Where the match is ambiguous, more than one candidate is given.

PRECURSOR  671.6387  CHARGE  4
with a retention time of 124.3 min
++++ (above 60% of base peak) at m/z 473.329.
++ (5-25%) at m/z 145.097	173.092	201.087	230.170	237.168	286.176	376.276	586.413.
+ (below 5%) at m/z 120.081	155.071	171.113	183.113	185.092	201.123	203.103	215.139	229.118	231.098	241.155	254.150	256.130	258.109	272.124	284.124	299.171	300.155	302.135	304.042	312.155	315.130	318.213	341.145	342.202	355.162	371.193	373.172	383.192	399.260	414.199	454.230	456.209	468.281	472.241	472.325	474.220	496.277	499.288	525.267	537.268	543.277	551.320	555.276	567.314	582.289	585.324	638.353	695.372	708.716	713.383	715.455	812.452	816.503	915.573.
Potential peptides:
1. TALLDAAGVASLLTTAEAVVTEIPK(+229.16) (prob. 0.99)
Modified residues: a TMT 6/10/11-plex tag on K25
Calculated monoisotopic mass: 2682.5258 Da
Error: -0.0 ppm
Source protein: 60 kDa heat shock protein, mitochondrial (Hspd1, P63038)
Residues: 527-551
Organism: Mus musculus
Order taken from the database: T1-A2, D5-A6, A7-G8, A10-V19
Peak identities:
145.097  a2+
171.113  int. VA
173.092  b2+
183.113  int. SL-H2O
185.092  int. TT-H2O
201.087  int. AE
201.123  int. SL
203.103  int. TT
215.139  int. LT
229.118  int. LD
230.170  cleaved tag
231.098  int. TE
237.168  y2++
258.109  int. DAA
272.124  int. AEA
284.124  int. TAE-H2O
286.176  b3+
299.171  int. AAGV
300.155  int. LDA
302.135  int. TAE
315.130  int. DAAG
342.202  int. LLD
371.193  int. LDAA
373.172  int. TAEA
376.276  y1+
399.260  b4+
473.329  y2+
496.277  b5-H2O+
567.314  b6-H2O+
585.324  b6+
586.413  y3+
638.353  b7-H2O+
695.372  b8-H2O+
713.383  b8+
715.455  y4+
812.452  b9+
816.503  y5+
915.573  y6+

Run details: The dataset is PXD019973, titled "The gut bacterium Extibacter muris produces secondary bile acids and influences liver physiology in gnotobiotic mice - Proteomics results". Material from Mus musculus was analysed. Protease used: trypsin. Acquisition instrument: Q Exactive HF.